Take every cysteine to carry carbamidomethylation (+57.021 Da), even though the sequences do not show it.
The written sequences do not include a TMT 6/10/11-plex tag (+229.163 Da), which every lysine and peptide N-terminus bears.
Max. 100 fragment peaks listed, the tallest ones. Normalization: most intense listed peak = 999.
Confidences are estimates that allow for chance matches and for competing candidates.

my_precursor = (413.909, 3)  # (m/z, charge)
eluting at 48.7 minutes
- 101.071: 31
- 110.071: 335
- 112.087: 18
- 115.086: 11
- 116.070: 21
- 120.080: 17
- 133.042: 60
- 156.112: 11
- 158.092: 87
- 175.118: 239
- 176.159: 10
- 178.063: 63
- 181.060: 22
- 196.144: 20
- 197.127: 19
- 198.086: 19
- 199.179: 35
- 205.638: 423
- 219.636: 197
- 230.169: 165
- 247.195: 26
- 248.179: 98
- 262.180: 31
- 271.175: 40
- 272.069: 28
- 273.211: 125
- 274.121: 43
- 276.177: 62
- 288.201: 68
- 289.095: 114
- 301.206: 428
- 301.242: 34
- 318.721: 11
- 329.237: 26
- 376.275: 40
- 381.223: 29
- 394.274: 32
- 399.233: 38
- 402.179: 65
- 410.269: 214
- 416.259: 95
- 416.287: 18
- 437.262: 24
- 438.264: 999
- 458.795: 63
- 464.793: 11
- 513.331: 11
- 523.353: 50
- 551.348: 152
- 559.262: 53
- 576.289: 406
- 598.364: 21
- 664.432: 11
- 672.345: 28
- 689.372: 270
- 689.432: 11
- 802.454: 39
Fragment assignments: y1 (175.12) | y2 (288.20) | y3 (416.26) | y4 (576.29) | y5 (689.37) | y6 (802.45) | b1 (301.21) | b2 (438.26) | b2++ (219.64) | b3 (551.35) | b3++ (276.18) | b4 (664.43) | y1-NH3 (158.09) | y2-NH3 (271.18) | y3-NH3 (399.23) | y4-NH3 (559.26) | y5-NH3 (672.35) | a1 (273.21) | a2 (410.27) | a3 (523.35) | int(LC) (274.12) | int(CQ) (289.10) | int(LCQ) (402.18) | Q immonium (101.07) | H immonium (110.07) | R-NH3 immonium (112.09) | C(cam) immonium (133.04) | tag ion (230.17)
Putative peptide: AHLLCQLR
Posterior probability: 0.99
Molecular formula: C51[13C]4H95N16[15N]O13S | Matched intensity: 79% | Source protein: 2'-5'-oligoadenylate synthase 3 (Oas3, Q8VI93) | Observed mass: 1238.705 Da

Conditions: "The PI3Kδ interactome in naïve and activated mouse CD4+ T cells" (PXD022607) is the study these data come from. Sample: Mus musculus. Digested with trypsin. The instrument was Q Exactive Plus, and the fragmentation method was HCD.